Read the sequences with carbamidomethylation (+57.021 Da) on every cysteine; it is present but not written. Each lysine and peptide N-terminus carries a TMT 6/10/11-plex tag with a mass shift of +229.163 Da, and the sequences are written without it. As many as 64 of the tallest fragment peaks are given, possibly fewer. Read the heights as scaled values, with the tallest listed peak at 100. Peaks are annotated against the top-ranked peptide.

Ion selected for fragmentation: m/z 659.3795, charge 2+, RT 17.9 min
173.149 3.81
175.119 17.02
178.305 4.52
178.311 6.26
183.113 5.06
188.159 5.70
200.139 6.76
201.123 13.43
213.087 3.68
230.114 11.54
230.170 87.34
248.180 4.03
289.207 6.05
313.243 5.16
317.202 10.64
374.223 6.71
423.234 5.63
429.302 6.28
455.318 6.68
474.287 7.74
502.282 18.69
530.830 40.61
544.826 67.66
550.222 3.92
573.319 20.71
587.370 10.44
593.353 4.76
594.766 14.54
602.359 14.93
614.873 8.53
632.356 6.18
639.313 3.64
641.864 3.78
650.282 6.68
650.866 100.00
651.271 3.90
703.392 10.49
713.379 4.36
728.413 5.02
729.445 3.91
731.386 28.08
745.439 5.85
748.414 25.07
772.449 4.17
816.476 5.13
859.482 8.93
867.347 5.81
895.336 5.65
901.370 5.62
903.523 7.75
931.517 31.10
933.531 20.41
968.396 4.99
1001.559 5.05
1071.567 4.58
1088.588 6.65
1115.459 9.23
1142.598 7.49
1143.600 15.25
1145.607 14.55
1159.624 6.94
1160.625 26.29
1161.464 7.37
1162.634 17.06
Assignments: 230.114 (y2 +PN); 587.370 (y3 +K); 745.439 (y5 +SA); 816.476 (y6 +A); 1001.559 (y8 +GQ); 317.202 (b1 +S); 374.223 (b2 +G); 502.282 (b3 +Q); 573.319 (b4 +A); 731.386 (b6 +SA); 544.826 (b7(2+) +K); 593.353 (b8(2+) +P); 213.087 (y2-NH3); 728.413 (y5-NH3); 713.379 (b6-H2O); 289.207 (a1); 474.287 (a3); 703.392 (a6); 650.866 (precursor-NH3(2+)); 230.170 (whole tag)
Best hit: SGQASAKPN
P(correct): 0.99
Modified residues: only the fixed ones | Error: -0.7 ppm | Share of listed intensity explained: 49% | Backbone bonds with an ion: 7 of 8 | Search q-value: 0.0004 | Protein match: Peroxisomal bifunctional enzyme (Ehhadh, Q9DBM2) | Location: 349-357 | Cleavage: one end was not made by the enzyme | Order taken from the database: S5-A6

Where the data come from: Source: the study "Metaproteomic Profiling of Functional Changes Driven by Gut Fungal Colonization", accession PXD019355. The sample originates from Mus musculus. Recorded for this sample: material: jejunal tissue. The enzyme used for digestion was trypsin. Spectra were recorded on Orbitrap Fusion Lumos using HCD fragmentation.